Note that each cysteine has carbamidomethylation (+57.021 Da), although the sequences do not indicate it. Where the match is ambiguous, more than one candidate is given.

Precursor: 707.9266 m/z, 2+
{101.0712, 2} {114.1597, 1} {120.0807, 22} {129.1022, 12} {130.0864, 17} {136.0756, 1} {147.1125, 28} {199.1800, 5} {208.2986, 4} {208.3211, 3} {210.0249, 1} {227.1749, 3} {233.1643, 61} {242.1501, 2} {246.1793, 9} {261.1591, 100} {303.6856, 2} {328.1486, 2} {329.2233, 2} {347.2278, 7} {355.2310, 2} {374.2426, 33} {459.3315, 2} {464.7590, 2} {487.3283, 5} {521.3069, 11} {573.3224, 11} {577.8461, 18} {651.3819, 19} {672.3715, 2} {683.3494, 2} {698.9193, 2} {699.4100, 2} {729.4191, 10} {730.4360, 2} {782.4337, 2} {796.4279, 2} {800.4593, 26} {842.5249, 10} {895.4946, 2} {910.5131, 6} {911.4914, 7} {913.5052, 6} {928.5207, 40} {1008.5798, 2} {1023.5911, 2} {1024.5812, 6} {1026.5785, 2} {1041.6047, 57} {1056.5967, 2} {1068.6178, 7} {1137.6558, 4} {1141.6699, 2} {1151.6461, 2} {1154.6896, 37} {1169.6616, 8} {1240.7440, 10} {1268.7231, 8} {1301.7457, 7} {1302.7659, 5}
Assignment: IFILQARPETVK 0.99
PTMs: none; Precursor error: +3.0 ppm; Explained intensity: 94%; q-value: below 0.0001; Observed mass: 1413.839 Da; Order not fixed by the main ion series: P8-E9
Assigned peaks: {"101.0712": "Q immonium", "120.0807": "F immonium", "129.1022": "y1-H2O+", "130.0864": "y1-NH3+", "147.1125": "y1+", "199.1800": "internal-IL-CO", "227.1749": "internal-IL", "233.1643": "a2+", "242.1501": "internal-LQ", "246.1793": "y2+", "261.1591": "b2+", "328.1486": "internal-PET", "329.2233": "y3-H2O+", "347.2278": "y3+", "355.2310": "internal-ILQ", "374.2426": "b3+", "459.3315": "a4+", "464.7590": "y8++", "487.3283": "b4+", "521.3069": "y9++", "573.3224": "y5+", "577.8461": "y10++", "651.3819": "y11++", "698.9193": "prec-H2O++", "699.4100": "prec-NH3++", "729.4191": "y6+", "800.4593": "y7+", "842.5249": "b7+", "910.5131": "y8-H2O+", "911.4914": "y8-NH3+", "928.5207": "y8+", "1023.5911": "y9-H2O+", "1024.5812": "y9-NH3+", "1041.6047": "y9+", "1068.6178": "b9+", "1137.6558": "y10-NH3+", "1141.6699": "a10+", "1151.6461": "b10-H2O+", "1154.6896": "y10+", "1169.6616": "b10+", "1240.7440": "a11+", "1268.7231": "b11+", "1301.7457": "y11+"}

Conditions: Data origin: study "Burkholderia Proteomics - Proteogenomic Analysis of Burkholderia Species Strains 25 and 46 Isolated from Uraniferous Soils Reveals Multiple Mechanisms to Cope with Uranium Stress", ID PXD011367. Species: Burkholderia sp. H5.7(2011). Sample conditions: strain: SRS-46; genome: SAMN08567954; material: cells; treatment: untreated (no uranium); dose: 0 µM uranium; time: 1 day; medium: 4 M medium with 0.04% yeast extract. Digestion protease: trypsin. Spectra from Q Exactive.